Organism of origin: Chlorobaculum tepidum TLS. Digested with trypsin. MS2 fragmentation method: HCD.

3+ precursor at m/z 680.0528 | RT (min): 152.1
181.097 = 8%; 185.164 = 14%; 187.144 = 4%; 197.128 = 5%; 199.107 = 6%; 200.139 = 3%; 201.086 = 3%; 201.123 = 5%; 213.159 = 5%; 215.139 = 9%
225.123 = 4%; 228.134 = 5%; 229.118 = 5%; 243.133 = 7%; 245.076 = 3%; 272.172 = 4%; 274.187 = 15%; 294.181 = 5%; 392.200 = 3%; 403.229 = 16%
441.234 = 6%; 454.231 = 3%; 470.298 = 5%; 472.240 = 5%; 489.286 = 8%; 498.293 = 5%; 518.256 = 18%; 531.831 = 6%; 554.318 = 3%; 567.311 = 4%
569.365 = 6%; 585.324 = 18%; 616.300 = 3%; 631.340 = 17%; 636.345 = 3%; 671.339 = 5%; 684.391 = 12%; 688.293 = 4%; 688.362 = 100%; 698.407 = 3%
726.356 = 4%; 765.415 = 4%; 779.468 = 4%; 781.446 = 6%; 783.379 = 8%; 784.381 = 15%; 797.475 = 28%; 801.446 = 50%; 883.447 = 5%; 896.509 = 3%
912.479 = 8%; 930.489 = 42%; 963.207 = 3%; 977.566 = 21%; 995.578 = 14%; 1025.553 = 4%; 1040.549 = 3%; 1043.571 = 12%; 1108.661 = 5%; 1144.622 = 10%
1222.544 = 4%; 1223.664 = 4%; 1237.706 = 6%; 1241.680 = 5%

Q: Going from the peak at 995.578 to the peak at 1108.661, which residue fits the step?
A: The gap comes to 113.083. The residue that fits is leucine or isoleucine (L/I), residue mass 113.084.

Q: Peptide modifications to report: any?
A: Nope.

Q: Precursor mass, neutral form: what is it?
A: Neutral mass: 2037.137 Da; formula: (m/z − 1.00728) × 3.

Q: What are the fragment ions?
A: 274.187 y2 +VR, 403.229 y3 +E, 518.256 y4 +D, 631.340 y5 +L, 688.362 y6 +G, 801.446 y7 +I, 930.489 y8 +E, 1043.571 y9 +I, 1144.622 y10 +T, 1241.680 y11 +P, 213.159 b2 +IV, 470.298 b4 +KE, 569.365 b5 +V, 684.391 b6 +D, 797.475 b7 +L, 995.578 b9 +PT, 498.293 b9^2+, 1108.661 b10 +I, 1237.706 b11 +E, 671.339 y6-NH3, 912.479 y8-H2O, 1025.553 y9-H2O, 1223.664 y11-H2O, 779.468 b7-H2O, 977.566 b9-H2O, 489.286 b9-H2O^2+, 185.164 a2, 181.097 PT-H2O internal, 187.144 TI-CO internal, 197.128 TI-H2O internal, 199.107 PT internal, 201.123 EV-CO internal, 215.139 TI internal, 225.123 IE-H2O internal, 229.118 EV internal, 243.133 IE internal, 245.076 DE internal, 441.234 PTIE internal, 472.240 KEVD internal, 554.318 PTIEI internal

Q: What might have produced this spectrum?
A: IVKEVDLPTIEIGLDEVR
Probability correct: 0.99